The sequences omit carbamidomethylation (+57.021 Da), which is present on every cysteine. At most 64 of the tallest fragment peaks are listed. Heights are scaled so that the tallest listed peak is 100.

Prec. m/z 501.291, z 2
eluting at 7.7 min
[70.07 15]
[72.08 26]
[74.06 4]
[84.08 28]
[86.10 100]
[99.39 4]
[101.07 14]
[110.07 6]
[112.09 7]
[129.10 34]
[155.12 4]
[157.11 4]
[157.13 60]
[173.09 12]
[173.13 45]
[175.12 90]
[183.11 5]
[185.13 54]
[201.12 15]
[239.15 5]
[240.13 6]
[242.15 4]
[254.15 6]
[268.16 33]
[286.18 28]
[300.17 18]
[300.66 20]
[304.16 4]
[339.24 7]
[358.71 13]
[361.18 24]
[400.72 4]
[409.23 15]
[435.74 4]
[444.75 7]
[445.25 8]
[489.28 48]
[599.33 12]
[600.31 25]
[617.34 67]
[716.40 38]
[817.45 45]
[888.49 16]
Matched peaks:
y_1	175.12
y_3	361.18
y_4	489.28
y_5	617.34
y_6	716.40
y_6^2	358.71
y_7	817.45
y_7^2	409.23
y_8	888.49
y_8^2	444.75
b_2	185.13
b_3	286.18
y_1-H2O	157.11
y_5-H2O	599.33
y_5-NH3	600.31
y_5-H2O^2	300.17
y_5-NH3^2	300.66
y_7-NH3^2	400.72
y_8-H2O^2	435.74
b_3-H2O	268.16
a_2	157.13
int AT	173.09
int TV-CO	173.13
int TV-H2O	183.11
int TV	201.12
imm(V)	72.08
imm(T)	74.06
imm(K-NH3)	84.08
imm(L/I)	86.10
imm(Q)	101.07
imm(R-NH3)	112.09
y_8^2+i	445.25
Matches:
  LATVQKADR (99%)
Elemental formula: C42H76N14O14; Theoretical neutral mass: 1000.5665 Da; Share of listed intensity explained: 90%; Backbone bonds with an ion: 7 of 8; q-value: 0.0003; Measured neutral mass: 1000.567 Da; Order not shown by the fragments: A7-D8

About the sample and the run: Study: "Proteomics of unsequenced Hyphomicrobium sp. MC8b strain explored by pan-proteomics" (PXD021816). This sample is of Hyphomicrobium sp. MC8b origin. Cell pellets lysed in LDS buffer with bead beating; short SDS-PAGE, single gel band in-gel trypsin digestion; nanoLC C18 90-min gradient on Q Exactive HF, Top20 data-dependent HCD, label-free quantification. Peptides were generated by digestion with trypsin. Acquisition was done on Q Exactive HF.